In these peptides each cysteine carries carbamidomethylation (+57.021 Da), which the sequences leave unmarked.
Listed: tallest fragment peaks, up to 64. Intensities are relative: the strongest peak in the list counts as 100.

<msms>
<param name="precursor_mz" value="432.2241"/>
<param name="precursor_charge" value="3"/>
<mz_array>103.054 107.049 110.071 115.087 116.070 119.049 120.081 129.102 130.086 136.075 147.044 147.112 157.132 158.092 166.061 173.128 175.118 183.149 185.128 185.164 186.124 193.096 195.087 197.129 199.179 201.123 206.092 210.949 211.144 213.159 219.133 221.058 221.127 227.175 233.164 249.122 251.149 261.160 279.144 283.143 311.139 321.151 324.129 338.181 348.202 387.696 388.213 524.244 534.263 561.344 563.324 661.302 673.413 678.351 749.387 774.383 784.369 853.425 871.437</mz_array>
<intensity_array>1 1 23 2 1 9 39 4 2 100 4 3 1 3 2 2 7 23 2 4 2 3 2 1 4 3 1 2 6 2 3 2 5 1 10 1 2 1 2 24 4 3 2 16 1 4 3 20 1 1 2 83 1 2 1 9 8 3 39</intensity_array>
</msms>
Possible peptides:
- YFIPIHGEYR (99%)
Modifications: none
Molecular formula: C63H87N15O15
Calculated monoisotopic mass: 1293.6506 Da
Mass error: -0.1 ppm
Intensity explained: 83%
Bonds covered: 7 of 9
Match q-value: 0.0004
Precursor neutral mass: 1293.650 Da
Order not shown by the fragments: Y1-F2, G7-E8
Labelled peaks:
136.075 imm. Y
661.302 y5
871.437 y7
120.081 imm. F
283.143 a2
110.071 imm. H
183.149 internal-IP-CO
524.244 y4
338.181 y2
233.164 internal-FI-CO
774.383 y6
175.118 y1
211.144 internal-IP
311.139 b2
387.696 y6 2+
853.425 y7-H2O
158.092 y1-NH3
321.151 y2-NH3
195.087 internal-HG
324.129 internal-HGE
251.149 internal-IH
348.202 internal-PIH
534.263 internal-PIHGE
261.160 internal-FI

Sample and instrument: Proteins were subjected to digestion with trypsin. Recorded on Q Exactive. Processing: isotope clusters collapsed and converted to charge 1; other peaks left as measured.